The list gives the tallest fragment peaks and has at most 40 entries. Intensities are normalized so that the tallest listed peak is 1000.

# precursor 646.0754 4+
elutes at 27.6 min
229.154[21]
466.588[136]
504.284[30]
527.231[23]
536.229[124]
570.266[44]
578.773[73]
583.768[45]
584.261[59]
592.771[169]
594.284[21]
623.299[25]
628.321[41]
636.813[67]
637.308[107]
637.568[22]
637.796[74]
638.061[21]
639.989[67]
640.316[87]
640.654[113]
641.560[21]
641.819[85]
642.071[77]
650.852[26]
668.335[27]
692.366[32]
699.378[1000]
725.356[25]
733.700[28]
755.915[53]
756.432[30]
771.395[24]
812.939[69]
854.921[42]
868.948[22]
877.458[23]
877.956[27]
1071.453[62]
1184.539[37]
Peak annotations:
650.852  y(11)(2+)
699.378  y(12)(2+) +P
466.588  y(12)(3+)
755.915  y(13)(2+) +I
812.939  y(14)(2+) +N
877.458  y(15)(2+) +E
668.335  b(7)
1071.453  b(10) +C[Carbamidomethyl]EN
536.229  b(10)(2+)
1184.539  b(11) +I
592.771  b(11)(2+)
594.284  b(16)(3+)
623.299  b(17)(3+) +S
868.948  y(15)-NH3(2+)
527.231  b(10)-H2O(2+)
583.768  b(11)-H2O(2+)
584.261  b(11)-NH3(2+)
641.819  precursor-NH3(4+)
642.071  precursor-NH3(4+) M+1
877.956  y(15)(2+) M+1
Top hit: IHSSVGSC[Carbamidomethyl]ENIPSQQRSPLLSER (confidence 0.90)
Error: +0.4 ppm
Backbone bonds with an ion: 8 of 22
Observed mass: 2580.272 Da
Order not fixed by the main ion series: I1-S7, S13-R16, P18-R23

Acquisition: Sample conditions: run type: standard. Fragmentation | HCD. The peptides are synthetic standards.